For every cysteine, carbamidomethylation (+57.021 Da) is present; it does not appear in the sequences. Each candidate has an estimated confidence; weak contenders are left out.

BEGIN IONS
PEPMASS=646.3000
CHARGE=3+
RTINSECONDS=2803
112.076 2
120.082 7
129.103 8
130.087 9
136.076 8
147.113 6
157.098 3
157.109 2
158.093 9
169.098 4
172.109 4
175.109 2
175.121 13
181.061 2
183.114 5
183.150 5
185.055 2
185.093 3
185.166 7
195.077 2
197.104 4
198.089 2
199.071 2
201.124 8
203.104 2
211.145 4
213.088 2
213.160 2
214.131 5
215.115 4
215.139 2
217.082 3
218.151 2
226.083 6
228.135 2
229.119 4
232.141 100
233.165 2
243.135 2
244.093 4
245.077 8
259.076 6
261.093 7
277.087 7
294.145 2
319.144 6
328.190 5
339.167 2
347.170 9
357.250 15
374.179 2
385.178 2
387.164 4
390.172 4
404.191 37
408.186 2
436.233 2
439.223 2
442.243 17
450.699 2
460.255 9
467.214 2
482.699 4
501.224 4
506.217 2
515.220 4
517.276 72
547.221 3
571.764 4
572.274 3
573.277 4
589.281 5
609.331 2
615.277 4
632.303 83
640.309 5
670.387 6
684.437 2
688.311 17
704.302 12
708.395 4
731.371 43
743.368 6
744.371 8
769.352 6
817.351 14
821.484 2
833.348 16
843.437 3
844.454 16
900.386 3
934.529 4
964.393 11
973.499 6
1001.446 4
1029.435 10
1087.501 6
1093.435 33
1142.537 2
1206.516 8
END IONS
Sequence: GRLDMDEM(+15.99)ELVDLGDGR
Chance of being right: 60%
Also possible: GRLDM(+15.99)DEMELVDLGDGR (40%)
Protein: Spermatogenesis-associated protein 13 (SPATA13, Q96N96)
Residues: 500-516
Marked peaks for the leading candidate:
| m/z | ion |
|---|---|
| 157.109 | y1-H2O |
| 158.093 | y1-NH3 |
| 175.121 | y1 |
| 185.166 | int. LV-CO |
| 197.104 | b2-NH3 |
| 201.124 | int. LD-CO |
| 213.160 | int. LV |
| 214.131 | b2 |
| 215.115 | y2-NH3 |
| 215.139 | int. EL-CO |
| 217.082 | int. DE-CO |
| 229.119 | int. LD |
| 232.141 | y2 |
| 243.135 | int. EL |
| 245.077 | int. DE |
| 259.076 | int. EM(+15.99)-H2O |
| 277.087 | int. EM(+15.99) |
| 328.190 | int. LVD |
| 347.170 | y3 |
| 387.164 | y4-NH3 |
| 390.172 | int. M(+15.99)EL |
| 404.191 | y4 |
| 442.243 | b4 |
| 482.699 | b8++ |
| 517.276 | y5 |
| 547.221 | b9++ |
| 615.277 | y6-NH3 |
| 632.303 | y6 |
| 688.311 | b6 |
| 731.371 | y7 |
| 817.351 | b7 |
| 844.454 | y8 |
| 964.393 | b8 |
| 973.499 | y9 |
| 1029.435 | b9-CH4SO |
| 1093.435 | b9 |
| 1206.516 | b10 |

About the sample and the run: The sample derives from Homo sapiens. Proteins were digested with trypsin. Frag. method: HCD.